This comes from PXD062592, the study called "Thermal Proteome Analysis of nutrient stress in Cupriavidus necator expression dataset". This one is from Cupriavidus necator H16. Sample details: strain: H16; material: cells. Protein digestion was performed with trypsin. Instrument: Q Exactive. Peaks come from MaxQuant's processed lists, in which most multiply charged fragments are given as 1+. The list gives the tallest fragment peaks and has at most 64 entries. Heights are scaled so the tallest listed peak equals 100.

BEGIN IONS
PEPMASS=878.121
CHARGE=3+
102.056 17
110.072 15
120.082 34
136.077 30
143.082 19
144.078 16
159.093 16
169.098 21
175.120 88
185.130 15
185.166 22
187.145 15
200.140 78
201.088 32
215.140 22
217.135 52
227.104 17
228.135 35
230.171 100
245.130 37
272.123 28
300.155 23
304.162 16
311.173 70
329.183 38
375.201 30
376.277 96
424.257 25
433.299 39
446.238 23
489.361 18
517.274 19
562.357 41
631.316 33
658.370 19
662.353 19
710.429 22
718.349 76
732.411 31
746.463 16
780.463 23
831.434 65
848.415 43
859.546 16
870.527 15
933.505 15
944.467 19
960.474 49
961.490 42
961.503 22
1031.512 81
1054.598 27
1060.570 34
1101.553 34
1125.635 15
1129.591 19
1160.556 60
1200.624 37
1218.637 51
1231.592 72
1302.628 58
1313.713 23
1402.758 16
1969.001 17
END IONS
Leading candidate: (ac)-M(ox)NK(tmt)GELVSAIAAEAELSNAAAER (confidence 0.99)
Mods: acetylation on the N-terminus, oxidation on M1 and a TMT 6/10/11-plex tag on K3
Bonds covered: 13 of 22
Protein match: DNA-binding protein HU family (hupB3, Q0K1U9)
Position in protein: 1-23
Observed mass: 2631.341 Da
Stretches of unproven order: M1-I10
Fragment ions: Imm-E = 102.056, y_1 = 175.120, intact tag = 230.171, internal AAE = 272.123, internal GEL = 300.155, y_2 = 304.162, y_3 = 375.201, y_4 = 446.238, y_5 = 517.274, y_6 = 631.316, internal NK(tmt)GE = 658.370, y_7 = 718.349, y_8 = 831.434, y_9 = 960.474, y_10 = 1031.512, b_20(2+) = 1129.591, y_11 = 1160.556, b_9-NH3 = 1200.624, y_12 = 1231.592, y_13 = 1302.628